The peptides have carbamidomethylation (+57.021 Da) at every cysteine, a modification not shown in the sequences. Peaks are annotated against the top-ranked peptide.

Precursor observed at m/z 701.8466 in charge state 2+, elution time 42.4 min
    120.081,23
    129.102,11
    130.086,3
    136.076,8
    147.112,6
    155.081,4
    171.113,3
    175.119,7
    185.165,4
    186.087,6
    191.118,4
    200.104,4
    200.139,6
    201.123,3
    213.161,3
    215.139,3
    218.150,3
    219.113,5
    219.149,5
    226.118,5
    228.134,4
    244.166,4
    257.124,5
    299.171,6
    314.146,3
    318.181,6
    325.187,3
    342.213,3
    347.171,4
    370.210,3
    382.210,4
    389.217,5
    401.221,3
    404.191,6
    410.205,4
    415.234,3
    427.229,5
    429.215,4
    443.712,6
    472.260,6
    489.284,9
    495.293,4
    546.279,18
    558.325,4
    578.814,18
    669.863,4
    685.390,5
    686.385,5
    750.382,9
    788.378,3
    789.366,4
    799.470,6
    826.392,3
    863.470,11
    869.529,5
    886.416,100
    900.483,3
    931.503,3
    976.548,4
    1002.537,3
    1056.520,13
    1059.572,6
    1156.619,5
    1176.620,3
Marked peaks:
175.119: y1 +R
546.279: y5
789.366: y8 +GAD
886.416: y9 +P
443.712: y9(2+)
1056.520: y11 +GL
219.113: b2 +FA
347.171: b3 +Q
404.191: b4 +G
191.118: a2
155.081: internal PG
171.113: internal GL
186.087: internal QG
200.104: internal AQ
226.118: internal PGA
257.124: internal AQG
299.171: internal QGL
325.187: internal GLPG
370.210: internal AQGL
120.081: immonium F
Best candidate: FAQGLPGADGAWGR
Conf.: very high
Calculated monoisotopic mass: 1401.6789 Da; Precursor error: -0.2 ppm; Matched intensity: 51%; Bonds covered: 7 of 13; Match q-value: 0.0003; Measured neutral mass: 1401.679 Da; Residues whose order the peaks leave open: F1-A2, G7-D9, G10-G13

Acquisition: The protein sample was treated with trypsin for digestion. The experiment used HCD for fragmentation.